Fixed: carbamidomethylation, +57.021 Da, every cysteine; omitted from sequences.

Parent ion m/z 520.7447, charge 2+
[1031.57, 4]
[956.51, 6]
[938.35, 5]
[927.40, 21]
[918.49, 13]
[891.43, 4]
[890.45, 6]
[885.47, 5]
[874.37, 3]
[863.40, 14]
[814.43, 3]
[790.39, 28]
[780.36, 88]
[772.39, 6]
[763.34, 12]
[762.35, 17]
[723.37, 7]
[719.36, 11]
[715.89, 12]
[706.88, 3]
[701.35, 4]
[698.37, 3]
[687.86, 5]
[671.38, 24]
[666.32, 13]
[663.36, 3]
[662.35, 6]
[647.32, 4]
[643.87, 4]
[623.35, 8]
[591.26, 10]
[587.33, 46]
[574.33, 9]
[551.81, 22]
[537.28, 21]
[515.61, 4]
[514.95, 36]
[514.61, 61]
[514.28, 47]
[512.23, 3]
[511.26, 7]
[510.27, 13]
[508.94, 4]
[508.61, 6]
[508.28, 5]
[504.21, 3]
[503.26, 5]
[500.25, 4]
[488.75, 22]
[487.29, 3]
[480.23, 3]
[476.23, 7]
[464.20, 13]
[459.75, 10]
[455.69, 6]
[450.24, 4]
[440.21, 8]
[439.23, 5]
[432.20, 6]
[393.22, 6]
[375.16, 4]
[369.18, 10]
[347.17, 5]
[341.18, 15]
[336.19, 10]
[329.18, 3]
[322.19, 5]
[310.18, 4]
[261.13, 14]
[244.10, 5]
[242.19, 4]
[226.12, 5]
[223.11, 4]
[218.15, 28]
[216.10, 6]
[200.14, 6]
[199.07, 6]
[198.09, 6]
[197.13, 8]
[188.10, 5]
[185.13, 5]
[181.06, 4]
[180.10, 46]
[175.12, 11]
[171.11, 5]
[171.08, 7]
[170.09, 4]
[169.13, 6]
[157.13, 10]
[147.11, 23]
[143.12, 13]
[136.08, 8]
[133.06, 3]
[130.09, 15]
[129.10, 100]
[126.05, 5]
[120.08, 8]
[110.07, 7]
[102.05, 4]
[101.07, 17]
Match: IM[+15.9949]NESQFR
Reliability: 99%
Modified residues: oxidation on M2
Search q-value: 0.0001
Neutral mass: 1039.475 Da
Stretches of unproven order: none
Ion assignments:
| m/z | ion |
|---|---|
| 175.12 | y1 |
| 322.19 | y2 |
| 450.24 | y3 |
| 537.28 | y4 |
| 666.32 | y5 |
| 780.36 | y6 |
| 927.40 | y7 |
| 464.20 | y7²⁺ |
| 261.13 | b2 |
| 504.21 | b4 |
| 762.35 | y6-H2O |
| 763.34 | y6-NH3 |
| 863.40 | y7-CH4SO |
| 432.20 | y7-CH4SO²⁺ |
| 455.69 | y7-NH3²⁺ |
| 197.13 | b2-CH4SO |
| 440.21 | b4-CH4SO |
| 347.17 | a3 |
| 488.75 | p-CH4SO²⁺ |
| 512.23 | p-NH3²⁺ |
| 101.07 | immonium Q |
| 102.05 | immonium E |
| 120.08 | immonium F |
Likely also present: QSGLAALKAKDEEAK, charge 3, m/z 520.29; its peaks: y1 147.11, b2 216.10, y2 218.15, y4 476.23, y5 591.26, y6 719.36, y7 790.39, y8 918.49, y9 1031.57

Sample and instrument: Cleaved with trypsin. Instrument and fragmentation method: Orbitrap Exploris 480, HCD.